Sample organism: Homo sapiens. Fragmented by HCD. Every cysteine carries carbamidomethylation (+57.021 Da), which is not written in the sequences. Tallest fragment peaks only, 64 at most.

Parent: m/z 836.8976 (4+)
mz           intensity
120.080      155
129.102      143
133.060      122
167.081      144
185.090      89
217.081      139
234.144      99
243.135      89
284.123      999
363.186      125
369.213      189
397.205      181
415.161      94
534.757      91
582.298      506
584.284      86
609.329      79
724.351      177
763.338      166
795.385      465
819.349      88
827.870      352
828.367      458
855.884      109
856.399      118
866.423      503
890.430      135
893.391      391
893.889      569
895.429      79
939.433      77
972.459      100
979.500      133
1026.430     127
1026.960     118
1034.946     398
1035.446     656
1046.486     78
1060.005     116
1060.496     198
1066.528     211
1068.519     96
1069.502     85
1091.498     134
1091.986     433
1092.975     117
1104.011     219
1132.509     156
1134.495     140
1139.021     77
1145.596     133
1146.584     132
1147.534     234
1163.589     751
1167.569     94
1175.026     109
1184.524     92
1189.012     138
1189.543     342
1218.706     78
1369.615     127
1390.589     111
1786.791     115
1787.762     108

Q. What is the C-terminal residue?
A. The residue is lysine (K).

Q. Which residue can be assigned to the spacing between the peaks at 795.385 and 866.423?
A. A residue mass of 71.037, that of alanine (A), matches the observed gap of 71.038.

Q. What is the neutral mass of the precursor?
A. It is 3343.561 Da, since (m/z − 1.00728) × 4 gives that value.

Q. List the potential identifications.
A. LEKSHCIAEVENDEMPADLPSLAADFVESK, firm

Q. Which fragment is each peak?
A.
120.080 Imm-F
129.102 y1-H2O
167.081 int PS-H2O
185.090 int PS
217.081 int ES
234.144 y2
243.135 b2
284.123 int PAD
363.186 y3
369.213 int PSLA
397.205 int PADL
415.161 int MPAD
534.757 b9(2+)
582.298 y11(2+)
584.284 b10(2+)
609.329 y5
724.351 y6
763.338 b13(2+)
795.385 y7
819.349 b14-NH3(2+)
827.870 b14(2+)
828.367 b14(2+) iso1
866.423 y8
893.391 b15(2+)
893.889 b15(2+) iso1
979.500 y9
1026.430 b18-NH3(2+)
1034.946 b18(2+)
1035.446 b18(2+) iso1
1066.528 y10
1068.519 b9
1091.498 b19(2+)
1139.021 y21(2+)
1145.596 y11-H2O
1146.584 y11-NH3
1163.589 y11
1167.569 b10
1175.026 b21-NH3(2+)